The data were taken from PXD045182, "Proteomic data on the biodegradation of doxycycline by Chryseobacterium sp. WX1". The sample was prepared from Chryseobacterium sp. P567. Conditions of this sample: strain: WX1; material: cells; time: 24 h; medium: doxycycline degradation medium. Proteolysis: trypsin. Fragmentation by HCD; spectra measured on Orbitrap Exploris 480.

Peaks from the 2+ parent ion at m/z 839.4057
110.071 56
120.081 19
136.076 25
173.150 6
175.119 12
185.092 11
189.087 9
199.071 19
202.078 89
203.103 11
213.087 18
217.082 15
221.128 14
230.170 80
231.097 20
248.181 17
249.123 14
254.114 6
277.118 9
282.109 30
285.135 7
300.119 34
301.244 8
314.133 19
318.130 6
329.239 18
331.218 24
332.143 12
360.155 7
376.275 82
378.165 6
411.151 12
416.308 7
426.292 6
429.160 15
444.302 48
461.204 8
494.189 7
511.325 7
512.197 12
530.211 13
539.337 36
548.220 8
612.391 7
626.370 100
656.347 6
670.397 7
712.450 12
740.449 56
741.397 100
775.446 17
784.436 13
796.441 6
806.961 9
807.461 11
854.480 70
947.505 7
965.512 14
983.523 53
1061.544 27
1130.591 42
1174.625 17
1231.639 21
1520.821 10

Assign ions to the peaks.
  120.081 immonium F
  136.076 immonium Y
  185.092 int(TT-H2O)
  189.087 a2
  199.071 b2-H2O
  203.103 int(TT)
  213.087 int(TE-H2O)
  217.082 b2
  221.128 int(TF-CO)
  230.170 whole tag
  231.097 int(TE)
  249.123 int(TF)
  277.118 int(FE)
  300.119 b3-H2O
  314.133 int(TTE-H2O)
  318.130 b3
  332.143 int(TTE)
  360.155 int(ETF-H2O)
  376.275 y1
  378.165 int(ETF)
  429.160 b4-H2O
  530.211 b5-H2O
  539.337 y2
  548.220 b5
  626.370 y3
  741.397 y4
  854.480 y5
  965.512 y6-H2O
  983.523 y6
  1130.591 y7
  1231.639 y8

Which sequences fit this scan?
DTTETFELDSYK(+229.16), probability 99%

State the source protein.
3-isopropylmalate dehydratase small subunit (leuD, A0AAD1DV09, Chryseobacterium indologenes), residues 154 to 165.

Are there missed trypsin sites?
Missed sites: 0.

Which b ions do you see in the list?
b2, b3 and b5.